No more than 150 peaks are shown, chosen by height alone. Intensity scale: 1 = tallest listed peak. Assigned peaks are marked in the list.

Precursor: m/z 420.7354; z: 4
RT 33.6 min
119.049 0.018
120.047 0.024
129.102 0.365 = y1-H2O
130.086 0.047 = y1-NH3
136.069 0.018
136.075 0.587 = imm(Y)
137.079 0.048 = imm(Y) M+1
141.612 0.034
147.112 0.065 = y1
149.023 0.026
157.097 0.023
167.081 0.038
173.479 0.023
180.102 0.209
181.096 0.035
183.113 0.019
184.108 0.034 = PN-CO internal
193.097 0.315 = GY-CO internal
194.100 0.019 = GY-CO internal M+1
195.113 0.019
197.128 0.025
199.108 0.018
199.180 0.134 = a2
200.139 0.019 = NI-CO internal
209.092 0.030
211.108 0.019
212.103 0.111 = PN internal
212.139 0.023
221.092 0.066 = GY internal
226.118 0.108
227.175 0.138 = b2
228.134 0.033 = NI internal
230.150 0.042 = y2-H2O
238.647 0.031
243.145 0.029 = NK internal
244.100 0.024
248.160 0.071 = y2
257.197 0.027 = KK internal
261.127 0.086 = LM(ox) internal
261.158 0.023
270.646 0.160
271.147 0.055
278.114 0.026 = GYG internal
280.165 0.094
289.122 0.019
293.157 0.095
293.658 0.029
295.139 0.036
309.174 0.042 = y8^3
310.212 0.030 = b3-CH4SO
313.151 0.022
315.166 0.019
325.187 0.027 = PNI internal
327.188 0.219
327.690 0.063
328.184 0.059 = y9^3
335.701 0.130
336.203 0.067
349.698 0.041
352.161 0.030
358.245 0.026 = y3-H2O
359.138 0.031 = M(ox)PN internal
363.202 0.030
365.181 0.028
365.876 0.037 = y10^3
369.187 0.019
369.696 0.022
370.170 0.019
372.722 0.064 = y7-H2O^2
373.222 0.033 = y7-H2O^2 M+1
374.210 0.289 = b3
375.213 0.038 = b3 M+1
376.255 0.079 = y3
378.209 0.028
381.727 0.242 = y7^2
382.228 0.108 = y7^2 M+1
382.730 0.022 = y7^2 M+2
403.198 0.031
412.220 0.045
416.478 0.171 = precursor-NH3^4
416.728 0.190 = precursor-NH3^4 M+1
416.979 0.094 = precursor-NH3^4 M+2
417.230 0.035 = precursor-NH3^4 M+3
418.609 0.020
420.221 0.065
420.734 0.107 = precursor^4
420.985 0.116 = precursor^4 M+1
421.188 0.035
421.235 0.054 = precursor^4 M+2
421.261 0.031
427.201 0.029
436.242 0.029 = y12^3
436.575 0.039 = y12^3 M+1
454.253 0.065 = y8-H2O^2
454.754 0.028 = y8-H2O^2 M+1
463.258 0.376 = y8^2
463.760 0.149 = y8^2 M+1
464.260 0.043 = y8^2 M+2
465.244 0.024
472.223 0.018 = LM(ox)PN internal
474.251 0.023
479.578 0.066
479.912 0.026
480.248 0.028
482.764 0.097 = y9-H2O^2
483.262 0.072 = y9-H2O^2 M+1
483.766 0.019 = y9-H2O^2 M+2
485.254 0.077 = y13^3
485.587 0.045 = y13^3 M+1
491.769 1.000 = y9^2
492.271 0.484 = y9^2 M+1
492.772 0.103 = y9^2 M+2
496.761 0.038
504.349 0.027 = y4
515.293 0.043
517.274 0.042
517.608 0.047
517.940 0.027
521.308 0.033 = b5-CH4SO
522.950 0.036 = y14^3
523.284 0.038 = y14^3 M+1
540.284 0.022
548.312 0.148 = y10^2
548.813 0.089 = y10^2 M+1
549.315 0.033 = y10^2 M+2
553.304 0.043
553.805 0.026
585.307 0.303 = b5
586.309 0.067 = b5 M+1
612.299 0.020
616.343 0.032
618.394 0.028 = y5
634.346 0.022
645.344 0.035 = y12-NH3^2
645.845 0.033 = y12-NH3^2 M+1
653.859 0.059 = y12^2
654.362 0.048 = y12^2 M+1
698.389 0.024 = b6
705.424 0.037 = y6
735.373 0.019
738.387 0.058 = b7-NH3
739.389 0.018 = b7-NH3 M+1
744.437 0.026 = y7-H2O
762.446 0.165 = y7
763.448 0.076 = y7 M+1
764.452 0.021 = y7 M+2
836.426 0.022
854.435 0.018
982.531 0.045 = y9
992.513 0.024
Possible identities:
- ILM(ox)PNIGYGSNKKTK: 0.99
Modifications: oxidation on M3
Elemental formula: C74H126N20O22S
Theoretical neutral mass: 1678.9076 Da
Mass error: +2.9 ppm
Backbone bonds with an ion: 13 of 14
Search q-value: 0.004
Protein: Large ribosomal subunit protein eL32 (RPL32, P62910)
Residues: 53-67
Observed mass: 1678.912 Da
Residues the ladder does not order: P4-N5

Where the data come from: organism=Homo sapiens. The workflow contained no protease digestion step. Which instrument and fragmentation? Orbitrap Fusion and HCD.